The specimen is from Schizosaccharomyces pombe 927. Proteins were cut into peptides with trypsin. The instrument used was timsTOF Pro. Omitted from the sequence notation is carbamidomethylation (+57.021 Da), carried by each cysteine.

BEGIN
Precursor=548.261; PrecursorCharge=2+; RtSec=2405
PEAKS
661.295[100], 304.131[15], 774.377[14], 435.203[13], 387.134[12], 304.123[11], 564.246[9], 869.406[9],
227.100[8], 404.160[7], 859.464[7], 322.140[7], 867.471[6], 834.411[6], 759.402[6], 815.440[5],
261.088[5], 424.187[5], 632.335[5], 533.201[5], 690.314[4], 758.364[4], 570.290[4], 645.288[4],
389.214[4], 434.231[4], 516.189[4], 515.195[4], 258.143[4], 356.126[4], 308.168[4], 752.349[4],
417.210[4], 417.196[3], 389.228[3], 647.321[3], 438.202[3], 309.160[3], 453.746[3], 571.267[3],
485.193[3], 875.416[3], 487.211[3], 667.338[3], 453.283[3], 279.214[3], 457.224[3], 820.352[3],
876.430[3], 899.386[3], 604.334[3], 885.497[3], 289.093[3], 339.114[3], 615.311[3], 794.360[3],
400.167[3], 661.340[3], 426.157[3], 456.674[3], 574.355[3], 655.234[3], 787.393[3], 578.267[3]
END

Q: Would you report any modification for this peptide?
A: No, there is none to report.

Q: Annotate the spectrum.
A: 435.203 y3, 564.246 y4, 661.295 y5, 774.377 y6, 875.416 y7, 322.140 b3, 258.143 y2-NH3, 304.131 b3-H2O, 417.210 b4-H2O, 227.100 int(PE), 387.134 int(PEC), 515.195 int(PECQ)

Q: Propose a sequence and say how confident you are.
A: GYTIPECQK (99%)

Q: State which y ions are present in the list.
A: y3, y4, y5, y6 and y7.

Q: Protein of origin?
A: Probable citrate synthase, mitochondrial (cit1, Q10306), residues 114 to 122.

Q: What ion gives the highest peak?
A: Ion: y5. m/z: 661.295. Corresponds to the last 5 residues (PECQK), charge 1+.